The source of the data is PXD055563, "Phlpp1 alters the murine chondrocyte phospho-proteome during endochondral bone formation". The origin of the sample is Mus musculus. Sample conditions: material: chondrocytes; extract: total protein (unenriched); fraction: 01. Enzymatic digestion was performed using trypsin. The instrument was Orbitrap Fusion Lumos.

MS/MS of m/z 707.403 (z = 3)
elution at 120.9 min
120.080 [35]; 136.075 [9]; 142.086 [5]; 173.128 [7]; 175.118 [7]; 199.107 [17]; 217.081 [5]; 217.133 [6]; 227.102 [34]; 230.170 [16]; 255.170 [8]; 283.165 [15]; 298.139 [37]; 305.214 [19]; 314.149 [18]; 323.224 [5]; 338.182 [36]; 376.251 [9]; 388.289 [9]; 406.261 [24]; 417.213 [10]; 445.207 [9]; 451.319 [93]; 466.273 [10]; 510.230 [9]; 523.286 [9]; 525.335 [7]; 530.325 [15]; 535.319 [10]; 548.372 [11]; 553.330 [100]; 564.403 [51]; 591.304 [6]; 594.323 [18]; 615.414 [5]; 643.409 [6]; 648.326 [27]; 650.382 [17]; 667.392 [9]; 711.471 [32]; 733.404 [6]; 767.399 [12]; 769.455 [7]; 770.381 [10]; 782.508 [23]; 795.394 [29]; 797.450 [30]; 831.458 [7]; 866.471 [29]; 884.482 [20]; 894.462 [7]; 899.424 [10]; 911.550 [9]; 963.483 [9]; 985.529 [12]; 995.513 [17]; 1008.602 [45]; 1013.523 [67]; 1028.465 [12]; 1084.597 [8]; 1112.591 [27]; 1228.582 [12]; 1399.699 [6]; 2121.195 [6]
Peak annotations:
y1	451.319
y2	564.403
y3	711.471
y4	782.508
y5	911.550
y6	1008.602
b1	406.261
b2	553.330
b3	650.382
b4	797.450
b5	884.482
b6	1013.523
b7	1112.591
b2-H2O	535.319
b5-H2O	866.471
b6-H2O	995.513
a2	525.335
a4	769.455
a6	985.529
a7	1084.597
internal-PE-CO	199.107
internal-SE	217.081
internal-PE	227.102
internal-PEA	298.139
internal-PEAF	445.207
immonium F	120.080
intact tag	305.214
Ranked matches: {"(+304.21)-TFPFSEVPEAFLK(+304.21)": 0.99}
Formula: C90[13C]14H156N16[15N]4O26 | Theoretical neutral mass: 2119.1851 Da | Share of listed intensity explained: 66% | Cleavages seen: 12 of 12 | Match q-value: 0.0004 | Protein: NAD(P)H oxidoreductase RTN4IP1, mitochondrial (Rtn4ip1, Q924D0) | Residues: 369-381
Likely also present: (+304.21)-NGDGFVSLEEFLGDYR (3+), giving y1 175.118, y2 338.182, y4 510.230, b3 591.304, b4 648.326, y6 770.381, b5 795.394, b6 894.462, y7 899.424, y8 1028.465, y10 1228.582